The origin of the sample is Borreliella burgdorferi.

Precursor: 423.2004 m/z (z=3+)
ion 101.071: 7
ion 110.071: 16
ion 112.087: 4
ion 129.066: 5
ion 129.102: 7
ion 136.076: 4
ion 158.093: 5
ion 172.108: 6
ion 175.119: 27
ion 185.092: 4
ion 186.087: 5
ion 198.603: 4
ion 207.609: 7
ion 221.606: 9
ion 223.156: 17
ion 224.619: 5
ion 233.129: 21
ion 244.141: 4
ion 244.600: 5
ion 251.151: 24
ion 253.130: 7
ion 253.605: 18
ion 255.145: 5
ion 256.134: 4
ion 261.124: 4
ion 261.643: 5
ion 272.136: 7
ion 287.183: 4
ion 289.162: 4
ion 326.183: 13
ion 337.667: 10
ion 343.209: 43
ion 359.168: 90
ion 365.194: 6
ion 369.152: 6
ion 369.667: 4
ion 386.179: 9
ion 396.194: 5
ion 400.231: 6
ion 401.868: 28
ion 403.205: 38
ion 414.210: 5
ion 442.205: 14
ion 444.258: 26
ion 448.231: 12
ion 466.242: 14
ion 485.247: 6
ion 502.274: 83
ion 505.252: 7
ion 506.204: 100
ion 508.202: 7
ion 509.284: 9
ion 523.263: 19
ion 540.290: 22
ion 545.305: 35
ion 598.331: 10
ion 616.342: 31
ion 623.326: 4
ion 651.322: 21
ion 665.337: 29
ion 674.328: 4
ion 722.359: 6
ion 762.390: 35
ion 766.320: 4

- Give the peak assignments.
  112.087 imm(R-NH3); 136.076 imm(Y); 158.093 y_1-NH3; 175.119 y_1; 233.129 PY-CO internal; 244.141 b_2; 244.600 b_4-H2O++; 253.605 b_4++; 261.124 PY internal; 272.136 y_2-NH3; 289.162 y_2; 359.168 b_3; 386.179 y_3-NH3; 401.868 parent-CH4SO+++; 403.205 y_3; 442.205 b_4-CH4SO; 485.247 y_4-NH3; 502.274 y_4; 506.204 b_4; 665.337 y_5; 762.390 y_6; 766.320 b_6

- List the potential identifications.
  * RSDM[Oxidation]PYVNNR [very high, 99%]